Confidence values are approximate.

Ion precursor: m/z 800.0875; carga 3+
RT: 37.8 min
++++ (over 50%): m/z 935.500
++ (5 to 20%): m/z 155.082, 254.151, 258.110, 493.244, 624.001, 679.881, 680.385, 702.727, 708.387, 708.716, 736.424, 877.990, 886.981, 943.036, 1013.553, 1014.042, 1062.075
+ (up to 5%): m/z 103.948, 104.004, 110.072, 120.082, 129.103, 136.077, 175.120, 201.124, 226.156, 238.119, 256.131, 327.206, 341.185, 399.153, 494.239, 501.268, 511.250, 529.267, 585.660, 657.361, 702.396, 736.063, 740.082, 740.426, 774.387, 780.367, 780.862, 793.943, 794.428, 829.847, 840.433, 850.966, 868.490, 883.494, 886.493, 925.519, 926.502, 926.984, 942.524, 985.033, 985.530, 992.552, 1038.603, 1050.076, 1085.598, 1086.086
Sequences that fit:
#1 SSTPGVPGEDLPGVEQGISFLRR, 0.90
Mods: none; Calculated monoisotopic mass: 2397.2288 Da; Precursor mass error: +4.9 ppm; Source protein: NADPH-dependent glutamate synthase beta chain (SAMN02745219_00786, A0A1M6CWT1); Observed mass: 2397.241 Da
Fragment assignments: 120.082 F immonium, 155.082 int PG, 175.120 y1, 201.124 int IS, 238.119 int TPG-H2O, 254.151 int PGV, 256.131 int TPG, 258.110 b3-H2O, 399.153 int PGED, 501.268 a6, 511.250 b6-H2O, 529.267 b6, 679.881 y12++, 680.385 y12++ M+1, 708.387 y20+++, 708.716 y20+++ M+1, 736.424 y13++, 793.943 y14++, 794.428 parent-NH3+++, 886.981 y16++, 926.502 y17-H2O++, 926.984 y17-NH3++, 935.500 y17++, 985.033 y18++, 985.530 y18++ M+1, 1013.553 y19++, 1062.075 y20++

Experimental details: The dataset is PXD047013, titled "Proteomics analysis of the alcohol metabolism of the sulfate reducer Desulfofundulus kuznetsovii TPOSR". Derived from Desulfofundulus sp. TPOSR. Sample conditions: strain: TPOSR (DSM 110707); genome: GCF_011393055.1; material: cells; treatment: lactate (20 mM) as electron donor; time: mid-exponential phase. Digestion enzyme: trypsin. For these measurements the instrument was Orbitrap Exploris 480 and fragmentation was done by HCD.